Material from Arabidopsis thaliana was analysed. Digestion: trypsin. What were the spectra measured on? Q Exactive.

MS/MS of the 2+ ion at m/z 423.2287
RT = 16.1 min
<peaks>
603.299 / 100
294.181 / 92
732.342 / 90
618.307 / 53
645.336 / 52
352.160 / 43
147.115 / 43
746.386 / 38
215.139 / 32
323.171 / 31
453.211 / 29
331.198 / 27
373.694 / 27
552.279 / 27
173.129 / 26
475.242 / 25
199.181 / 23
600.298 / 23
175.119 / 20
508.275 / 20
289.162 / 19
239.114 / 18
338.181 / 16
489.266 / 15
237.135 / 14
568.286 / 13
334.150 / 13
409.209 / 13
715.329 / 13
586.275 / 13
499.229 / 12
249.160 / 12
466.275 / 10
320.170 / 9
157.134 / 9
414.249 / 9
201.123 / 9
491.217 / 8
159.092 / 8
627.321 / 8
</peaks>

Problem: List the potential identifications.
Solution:
  VTHVDFK (99%)

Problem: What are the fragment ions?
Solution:
147.115  y1
294.181  y2
409.209  y3
508.275  y4
645.336  y5
323.171  y5++
746.386  y6
373.694  y6++
201.123  b2
338.181  b3
552.279  b5
627.321  y5-H2O
320.170  b3-H2O
173.129  a2
352.160  int(HVD)
453.211  int(THVD)
499.229  int(HVDF)

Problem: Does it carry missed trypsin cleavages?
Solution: There are none.